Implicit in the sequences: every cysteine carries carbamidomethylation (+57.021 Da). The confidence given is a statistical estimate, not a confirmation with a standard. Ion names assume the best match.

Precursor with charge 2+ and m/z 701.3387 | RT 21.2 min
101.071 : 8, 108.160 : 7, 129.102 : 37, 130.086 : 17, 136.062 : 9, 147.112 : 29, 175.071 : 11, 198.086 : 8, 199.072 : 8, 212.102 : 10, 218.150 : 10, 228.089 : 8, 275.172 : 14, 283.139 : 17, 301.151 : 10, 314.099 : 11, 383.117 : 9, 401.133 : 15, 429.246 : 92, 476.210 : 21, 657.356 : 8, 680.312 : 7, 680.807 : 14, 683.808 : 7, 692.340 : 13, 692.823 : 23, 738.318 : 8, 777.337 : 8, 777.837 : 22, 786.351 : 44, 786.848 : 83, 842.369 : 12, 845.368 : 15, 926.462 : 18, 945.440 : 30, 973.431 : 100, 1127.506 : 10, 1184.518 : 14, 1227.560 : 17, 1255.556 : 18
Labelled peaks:
y1 +K	147.112
y2 +A	218.150
y3 +G	275.172
y5 +PG	429.246
y10	926.462
b4	476.210
b8	845.368
b9 +Q	973.431
b11 +PG	1127.506
b12 +G	1184.518
b13 +A	1255.556
y1-H2O	129.102
y1-NH3	130.086
a9	945.440
a13	1227.560
parent-H2O²⁺	692.340
parent-NH3²⁺	692.823
PN internal	212.102
PNA internal	283.139
immonium Q	101.071
Candidate: GMMRPNASQPGGAK
ID confidence: high
Mods: none | Mass error: -1.7 ppm | Bond coverage: 6 of 13 | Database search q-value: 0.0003 | From protein: IQ motif and SEC7 domain-containing protein 2 (IQSEC2, Q5JU85) | Position in protein: 1100-1113 | Neutral mass: 1400.663 Da | Residues the ladder does not order: G1-R4, P5-S8, P10-G11

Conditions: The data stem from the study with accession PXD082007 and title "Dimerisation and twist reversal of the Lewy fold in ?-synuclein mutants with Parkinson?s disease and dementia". organism=Homo sapiens. Proteins were cut into peptides with trypsin. Fragmentation: HCD.